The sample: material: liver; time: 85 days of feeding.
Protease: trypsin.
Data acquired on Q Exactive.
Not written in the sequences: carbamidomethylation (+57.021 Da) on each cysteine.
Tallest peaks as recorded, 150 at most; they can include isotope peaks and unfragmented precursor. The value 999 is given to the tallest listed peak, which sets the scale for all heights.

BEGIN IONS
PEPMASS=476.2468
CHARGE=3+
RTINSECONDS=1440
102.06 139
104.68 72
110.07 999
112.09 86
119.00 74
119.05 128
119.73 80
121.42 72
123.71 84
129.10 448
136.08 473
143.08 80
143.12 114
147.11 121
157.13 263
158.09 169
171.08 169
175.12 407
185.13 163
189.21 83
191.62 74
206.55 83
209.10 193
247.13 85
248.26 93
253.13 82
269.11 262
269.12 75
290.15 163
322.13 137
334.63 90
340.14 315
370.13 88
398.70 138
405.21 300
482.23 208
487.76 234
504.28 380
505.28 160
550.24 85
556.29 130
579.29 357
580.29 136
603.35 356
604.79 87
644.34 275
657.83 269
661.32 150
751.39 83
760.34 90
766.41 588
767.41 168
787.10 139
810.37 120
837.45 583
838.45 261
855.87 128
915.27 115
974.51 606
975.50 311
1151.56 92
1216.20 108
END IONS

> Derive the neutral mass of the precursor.
The value is 1425.719 Da, the product of (m/z − 1.00728) and 3.

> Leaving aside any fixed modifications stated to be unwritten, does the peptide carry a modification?
No modification to report.

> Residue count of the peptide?
The peptide is 12 residues long.

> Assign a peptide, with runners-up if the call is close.
IAMHHAYVVTER (0.99)

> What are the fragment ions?
102.06 -> E immonium, 110.07 -> H immonium, 112.09 -> R-NH3 immonium, 136.08 -> Y immonium, 157.13 -> a2, 158.09 -> y1-NH3, 175.12 -> y1, 185.13 -> b2, 209.10 -> int(HA), 269.11 -> int(MH), 340.14 -> int(AMH), 405.21 -> y3, 487.76 -> y8++, 504.28 -> y4, 505.28 -> y4 iso1, 556.29 -> y9++, 603.35 -> y5, 661.32 -> b6, 766.41 -> y6, 767.41 -> y6 iso1, 837.45 -> y7, 838.45 -> y7 iso1, 974.51 -> y8, 975.50 -> y8 iso1

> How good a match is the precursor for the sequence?
m/z calculated: 476.2468. Resulting error: -0.1 ppm.